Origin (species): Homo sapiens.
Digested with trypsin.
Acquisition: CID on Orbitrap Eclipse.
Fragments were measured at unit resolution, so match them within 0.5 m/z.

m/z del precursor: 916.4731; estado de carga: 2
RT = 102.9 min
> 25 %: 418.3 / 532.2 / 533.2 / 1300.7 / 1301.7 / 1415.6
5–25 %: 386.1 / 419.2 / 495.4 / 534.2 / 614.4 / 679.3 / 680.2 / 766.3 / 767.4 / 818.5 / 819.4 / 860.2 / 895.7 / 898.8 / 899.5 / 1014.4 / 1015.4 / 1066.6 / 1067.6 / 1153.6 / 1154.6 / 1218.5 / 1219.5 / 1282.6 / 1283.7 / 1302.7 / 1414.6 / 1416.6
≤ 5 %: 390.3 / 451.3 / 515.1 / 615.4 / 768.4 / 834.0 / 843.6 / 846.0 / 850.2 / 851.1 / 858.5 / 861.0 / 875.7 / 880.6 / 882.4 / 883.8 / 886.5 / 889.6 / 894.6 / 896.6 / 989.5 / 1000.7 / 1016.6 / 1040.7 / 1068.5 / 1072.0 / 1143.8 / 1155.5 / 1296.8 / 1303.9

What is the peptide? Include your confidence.
(+304.21)-LPVGFTFSFPC(+57.02)QQ (near certain)

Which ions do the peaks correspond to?
532.2 is y4, 679.3 is y5 +F, 766.3 is y6 +S, 1014.4 is y8 +TF, 1218.5 is y10 +GF, 1414.6 is y12 +PV, 418.3 is b1 +(+304.21)-L, 614.4 is b3 +PV, 818.5 is b5 +GF, 1066.6 is b7 +TF, 1153.6 is b8 +S, 1300.7 is b9 +F, 515.1 is y4-NH3, 1282.6 is b9-H2O, 390.3 is a1, 419.2 is b1 isotope, 533.2 is y4 isotope, 615.4 is b3 isotope, 680.2 is y5 isotope, 767.4 is y6 isotope, 819.4 is b5 isotope, 1067.6 is b7 isotope, 1154.6 is b8 isotope, 1219.5 is y10 isotope

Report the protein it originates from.
Hexokinase-1 (HK1, P19367), residues 148 to 160.

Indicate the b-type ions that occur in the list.
b1, b3, b5, b7, b8 and b9.

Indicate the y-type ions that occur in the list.
y4, y5, y6, y8, y10 and y12.

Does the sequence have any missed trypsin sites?
None.